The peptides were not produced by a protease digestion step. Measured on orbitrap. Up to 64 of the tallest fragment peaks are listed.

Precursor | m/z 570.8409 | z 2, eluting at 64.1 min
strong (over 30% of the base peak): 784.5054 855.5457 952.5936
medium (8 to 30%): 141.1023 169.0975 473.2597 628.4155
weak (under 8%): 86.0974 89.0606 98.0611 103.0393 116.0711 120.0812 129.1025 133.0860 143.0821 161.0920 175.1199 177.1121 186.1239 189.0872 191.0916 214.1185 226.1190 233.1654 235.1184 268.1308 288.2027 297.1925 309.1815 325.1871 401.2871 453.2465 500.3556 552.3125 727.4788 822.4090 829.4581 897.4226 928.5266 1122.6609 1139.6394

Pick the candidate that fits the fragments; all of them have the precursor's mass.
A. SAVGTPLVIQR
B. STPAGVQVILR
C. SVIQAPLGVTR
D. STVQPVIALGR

STPAGVQVILR, listed as B. Count of matched b and y ions: 2 for A, 10 for B, 1 for C and 4 for D.

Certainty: very high, 99%
Assigned peaks: immonium L/I 86.10, int. PA-CO 141.10, a2 161.09, int. PA 169.10, y1 175.12, b2 189.09, int. PAG 226.12, b3-H2O 268.13, y2 288.20, int. PAGV 325.19, y3 401.29, int. PAGVQ 453.25, y4 500.36, int. PAGVQV 552.31, y5 628.42, y6 727.48, y7 784.51, y8 855.55, y9 952.59